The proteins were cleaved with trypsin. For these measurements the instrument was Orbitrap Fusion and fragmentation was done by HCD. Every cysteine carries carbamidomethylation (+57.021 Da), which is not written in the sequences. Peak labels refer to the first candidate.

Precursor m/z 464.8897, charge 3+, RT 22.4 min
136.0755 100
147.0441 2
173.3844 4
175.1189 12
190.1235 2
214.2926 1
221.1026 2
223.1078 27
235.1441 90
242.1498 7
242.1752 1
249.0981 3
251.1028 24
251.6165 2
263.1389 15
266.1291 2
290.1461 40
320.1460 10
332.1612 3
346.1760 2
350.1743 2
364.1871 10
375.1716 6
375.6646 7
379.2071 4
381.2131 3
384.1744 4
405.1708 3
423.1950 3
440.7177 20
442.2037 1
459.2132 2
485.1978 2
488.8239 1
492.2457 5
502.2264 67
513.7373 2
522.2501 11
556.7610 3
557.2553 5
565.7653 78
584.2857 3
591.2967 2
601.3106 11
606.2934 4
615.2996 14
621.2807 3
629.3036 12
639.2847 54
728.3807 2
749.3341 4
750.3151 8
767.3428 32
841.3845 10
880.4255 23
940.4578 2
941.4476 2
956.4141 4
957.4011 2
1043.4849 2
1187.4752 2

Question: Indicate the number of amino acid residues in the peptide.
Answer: The peptide is 11 residues long.

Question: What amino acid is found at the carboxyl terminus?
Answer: R = arginine.

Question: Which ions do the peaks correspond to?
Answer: 136.0755 = imm Y; 235.1441 = a2; 565.7653 = y9^2; 502.2264 = y4; 639.2847 = y5; 290.1461 = y2; 767.3428 = y6; 223.1078 = int(SY-CO); 251.1028 = int(SY); 880.4255 = y7; 440.7177 = y7^2; 263.1389 = b2; 615.2996 = y10^2; 175.1189 = y1; 522.2501 = y8^2; 364.1871 = int(SYL); 320.1460 = y5^2; 750.3151 = y6-NH3; 242.1498 = int(LQ); 375.6646 = y6-NH3^2; 375.1716 = y6-H2O^2; 557.2553 = y9-NH3^2; 492.2457 = int(SYLQ); 749.3341 = y6-H2O; 379.2071 = int(LQH); 384.1744 = y6^2; 606.2934 = y10-H2O^2; 556.7610 = y9-H2O^2; 405.1708 = y3; 332.1612 = b3-H2O; 350.1743 = b3; 1043.4849 = y8; 485.1978 = y4-NH3; 513.7373 = y8-NH3^2; 459.2132 = parent-NH3^3; 346.1760 = int(SYL-H2O); 251.6165 = y4^2

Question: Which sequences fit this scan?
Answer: YVSYLQHPN(deam)DR (99%)

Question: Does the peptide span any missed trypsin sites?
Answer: There are none.

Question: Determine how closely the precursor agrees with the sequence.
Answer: Calculated m/z 464.8896 implies an error of +0.2 ppm.

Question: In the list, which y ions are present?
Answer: y1, y2, y3, y4, y5, y6, y7, y8, y9 and y10.

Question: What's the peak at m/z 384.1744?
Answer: m/z 384.1744 = y6^2; the last 6 residues (QHPNDR), charge 2+.